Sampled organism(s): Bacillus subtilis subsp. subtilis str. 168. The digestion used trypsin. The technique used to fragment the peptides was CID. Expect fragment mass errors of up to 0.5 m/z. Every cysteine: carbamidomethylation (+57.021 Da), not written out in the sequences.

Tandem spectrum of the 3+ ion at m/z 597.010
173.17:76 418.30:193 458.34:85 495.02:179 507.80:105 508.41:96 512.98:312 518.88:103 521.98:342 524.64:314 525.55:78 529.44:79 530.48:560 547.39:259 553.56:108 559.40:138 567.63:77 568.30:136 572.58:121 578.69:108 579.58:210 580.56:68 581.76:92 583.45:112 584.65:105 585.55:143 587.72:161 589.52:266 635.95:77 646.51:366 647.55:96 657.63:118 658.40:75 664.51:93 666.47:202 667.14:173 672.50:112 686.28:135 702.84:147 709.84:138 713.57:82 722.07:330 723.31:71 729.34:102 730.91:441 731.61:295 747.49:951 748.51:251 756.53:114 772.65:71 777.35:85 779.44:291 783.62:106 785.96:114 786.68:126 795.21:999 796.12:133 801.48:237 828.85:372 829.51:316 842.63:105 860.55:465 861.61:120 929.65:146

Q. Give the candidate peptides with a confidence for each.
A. SLKETLEKLTVELSAK
How sure: 99%

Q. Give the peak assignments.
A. 418.30 -> y4 | 547.39 -> y5 | 646.51 -> y6 | 747.49 -> y7 | 860.55 -> y8 | 495.02 -> y9 2+ | 666.47 -> y12 2+ | 730.91 -> y13 2+ | 795.21 -> y14 2+ | 530.48 -> y14 3+ | 458.34 -> b4 | 672.50 -> b6 | 801.48 -> b7 | 929.65 -> b8 | 521.98 -> b9 2+ | 572.58 -> b10 2+ | 786.68 -> b14 2+ | 529.44 -> y5-H2O | 512.98 -> b9-H2O 2+ | 173.17 -> a2 | 524.64 -> b14 3+ or y14-H2O 3+ | 559.40 -> b5 or y10 2+ | 647.55 -> y6 M+1 | 748.51 -> y7 M+1 | 861.61 -> y8 M+1

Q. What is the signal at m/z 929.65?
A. The m/z 929.65 peak is b8, meaning the first 8 residues (SLKETLEK), charge 1+.

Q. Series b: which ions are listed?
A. b4, b6, b7, b8, b9, b10 and b14.

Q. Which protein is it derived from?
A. Large ribosomal subunit protein bL9 (rplI, P37437), residues 67 to 82.

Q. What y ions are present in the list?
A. y4, y5, y6, y7, y8, y9, y12, y13 and y14.